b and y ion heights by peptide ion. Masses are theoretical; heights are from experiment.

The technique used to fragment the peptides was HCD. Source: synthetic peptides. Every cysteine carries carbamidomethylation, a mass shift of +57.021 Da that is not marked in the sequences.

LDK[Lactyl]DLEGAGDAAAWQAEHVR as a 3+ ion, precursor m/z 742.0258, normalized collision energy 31
BEGIN PEAKS
175.119/0.535 "y1+"
229.118/0.465 "b2+"
274.187/0.342 "y2+"
306.167/0.027 "y5++"
329.176/0.073 "b5++"
370.196/0.071 "y6++"
393.698/0.035 "b6++"
411.246/0.516 "y3+"
429.234/0.857 "b3+"
457.727/0.061 "b8++"
463.236/0.195 "y7++"
498.754/0.184 "y8++"
534.273/0.144 "y9++"
540.289/0.504 "y4+"
543.751/0.074 "b10++"
544.261/0.747 "b4+"
569.791/0.146 "y10++"
579.270/0.079 "b11++"
611.326/0.747 "y5+"
627.305/0.106 "y11++"
650.307/0.007 "b13++"
655.815/0.245 "y12++"
657.345/0.324 "b5+"
691.334/0.665 "y13++"
719.845/0.631 "y14++"
739.385/0.656 "y6+"
784.366/0.556 "y15++"
786.388/0.119 "b6+"
807.376/0.050 "b15++"
840.908/0.136 "y16++"
843.409/0.100 "b7+"
898.422/0.185 "y17++"
907.416/0.017 "b17++"
914.447/0.072 "b8+"
925.464/1.000 "y7+"
971.468/0.021 "b9+"
996.501/0.792 "y8+"
1025.479/0.040 "b19++"
1055.993/0.019 "y19++"
1067.538/0.598 "y9+"
1086.495/0.101 "b10+"
1138.575/0.331 "y10+"
1157.532/0.022 "b11+"
1228.569/0.006 "b12+"
1253.602/0.078 "y11+"
1310.624/0.143 "y12+"
1438.682/0.085 "y14+"
1567.725/0.022 "y15+"
END PEAKS

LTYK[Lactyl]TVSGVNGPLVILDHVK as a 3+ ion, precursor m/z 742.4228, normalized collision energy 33
BEGIN PEAKS
147.113/0.130 "y1+"
215.139/0.226 "b2+"
246.181/0.116 "y2+"
383.240/0.378 "y3+"
498.267/0.295 "y4+"
511.282/0.021 "b9++"
517.324/0.191 "y9++"
545.835/0.079 "y10++"
578.318/0.278 "b4+"
596.814/0.081 "b11++"
602.856/0.080 "y11++"
611.351/0.550 "y5+"
679.366/0.061 "b5+"
680.901/0.021 "y13++"
724.435/1.000 "y6+"
773.951/0.039 "y15++"
778.435/0.060 "b6+"
823.504/0.693 "y7+"
865.467/0.026 "b7+"
922.488/0.068 "b8+"
924.533/0.045 "y17++"
936.588/0.255 "y8+"
1021.556/0.046 "b9+"
1033.641/0.510 "y9+"
1090.662/0.424 "y10+"
1192.621/0.110 "b11+"
1204.705/0.457 "y11+"
1303.773/0.037 "y12+"
1360.795/0.089 "y13+"
1447.827/0.131 "y14+"
1647.943/0.024 "y16+"
END PEAKS

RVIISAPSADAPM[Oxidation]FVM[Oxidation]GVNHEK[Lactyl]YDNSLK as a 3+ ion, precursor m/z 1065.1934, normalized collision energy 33
BEGIN PEAKS
147.113/0.211 "y1+"
260.197/0.137 "y2+"
347.229/0.133 "y3+"
369.261/0.062 "b3+"
412.753/0.033 "b8++"
461.272/0.205 "y4+"
482.345/0.134 "b4+"
505.785/0.080 "b10++"
541.304/0.063 "b11++"
569.377/0.093 "b5+"
576.299/0.157 "y5+"
589.830/0.100 "b12++"
603.293/0.037 "y9++"
640.414/0.424 "b6+"
660.315/0.076 "y10++"
663.348/0.069 "b13++"
709.849/0.034 "y11++"
738.360/0.076 "y12++"
739.362/0.162 "y6+"
811.878/0.047 "y13++"
824.499/0.068 "b8+"
861.412/0.038 "y14++"
895.536/0.084 "b9+"
939.478/0.151 "y7+"
1010.563/0.975 "b10+"
1056.990/0.071 "y17++"
1068.521/0.205 "y8+"
1081.600/1.000 "b11+"
1092.509/0.038 "y18++"
1205.580/0.154 "y9+"
1319.623/0.184 "y10+"
1325.688/0.087 "b13+"
1475.713/0.161 "y12+"
1622.748/0.057 "y13+"
END PEAKS

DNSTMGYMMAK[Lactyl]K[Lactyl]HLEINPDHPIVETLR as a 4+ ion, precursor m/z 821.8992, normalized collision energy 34
BEGIN PEAKS
175.119/0.085 "y1+"
230.077/0.355 "b2+"
288.203/0.014 "y2+"
317.109/0.066 "b3+"
389.251/0.065 "y3+"
414.253/0.110 "y7++"
418.157/0.025 "b4+"
482.782/0.121 "y8++"
518.293/0.065 "y4+"
540.296/0.013 "y9++"
588.822/0.125 "y10++"
594.988/0.007 "y15+++"
617.362/0.120 "y5+"
645.844/0.065 "y11++"
661.693/0.008 "y16+++"
702.386/0.047 "y12++"
728.399/0.044 "y17+++"
730.446/0.080 "y6+"
752.078/0.056 "y18+++"
766.907/0.051 "y13++"
795.758/0.091 "y19+++"
823.449/0.076 "y14++"
827.499/1.000 "y7+"
839.438/0.086 "y20+++"
891.979/0.217 "y15++"
893.793/0.033 "y21+++"
912.800/0.119 "y22+++"
956.480/0.060 "y23+++"
964.557/0.313 "y8+"
992.037/0.143 "y16++"
1079.584/0.066 "y9+"
1092.095/0.085 "y17++"
1127.613/0.117 "y18++"
1176.637/0.245 "y10+"
1193.133/0.082 "y19++"
1258.654/0.035 "y20++"
1290.680/0.143 "y11+"
1334.614/0.027 "b22++"
1368.696/0.044 "y22++"
1403.764/0.054 "y12+"
1532.807/0.052 "y13+"
1645.891/0.035 "y14+"
1782.950/0.019 "y15+"
END PEAKS